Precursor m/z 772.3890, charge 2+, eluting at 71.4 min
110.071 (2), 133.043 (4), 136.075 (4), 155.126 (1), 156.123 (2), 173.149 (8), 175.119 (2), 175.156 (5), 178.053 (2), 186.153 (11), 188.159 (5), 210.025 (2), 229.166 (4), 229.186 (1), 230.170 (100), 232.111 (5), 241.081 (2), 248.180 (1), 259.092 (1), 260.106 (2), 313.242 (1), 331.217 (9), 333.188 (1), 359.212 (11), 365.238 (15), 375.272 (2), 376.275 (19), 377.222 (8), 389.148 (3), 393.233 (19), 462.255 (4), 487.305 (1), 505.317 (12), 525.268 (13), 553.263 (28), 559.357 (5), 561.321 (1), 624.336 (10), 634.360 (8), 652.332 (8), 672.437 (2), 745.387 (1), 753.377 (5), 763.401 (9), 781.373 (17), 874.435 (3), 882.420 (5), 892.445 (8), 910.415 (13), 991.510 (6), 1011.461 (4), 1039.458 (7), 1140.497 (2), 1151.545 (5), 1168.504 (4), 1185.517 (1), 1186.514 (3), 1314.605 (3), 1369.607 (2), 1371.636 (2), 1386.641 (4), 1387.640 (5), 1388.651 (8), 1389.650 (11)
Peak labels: y1 (376.275), y2 (505.317), y3 (634.360), y4 (763.401), y5 (892.445), y6 (991.510), y7 (1151.545), b1 (393.233), b2 (553.263), b3 (652.332), b4 (781.373), b5 (910.415), b6 (1039.458), b7 (1168.504), y2-H2O (487.305), y4-H2O (745.387), y5-H2O (874.435), a1 (365.238), a2 (525.268), a3 (624.336), a4 (753.377), a5 (882.420), a6 (1011.461), internal C(cam)V-CO (232.111), internal EE-H2O (241.081), internal EE (259.092), internal C(cam)V (260.106), internal C(cam)VE (389.148), immonium C(cam) (133.043), immonium Y (136.075), tag ion (230.170)
Matches: {"(tmt)-YC(cam)VEEEEK(tmt)": "secure"}
Monoisotopic mass: 1542.7642 Da; Mass error: -0.5 ppm; Bonds covered: 7 of 7; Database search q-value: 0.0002; Organism: Homo sapiens; Measured neutral mass: 1542.763 Da; Order not fixed by the main ion series: none

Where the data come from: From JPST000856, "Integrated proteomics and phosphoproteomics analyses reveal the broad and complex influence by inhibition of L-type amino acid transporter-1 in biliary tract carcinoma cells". The sample was obtained from Homo sapiens. Sample conditions: strain: KKU-055; material: biliary tract cancer cells; extract: whole proteome. Digestion protease: trypsin. Instrument of acquisition: Q Exactive.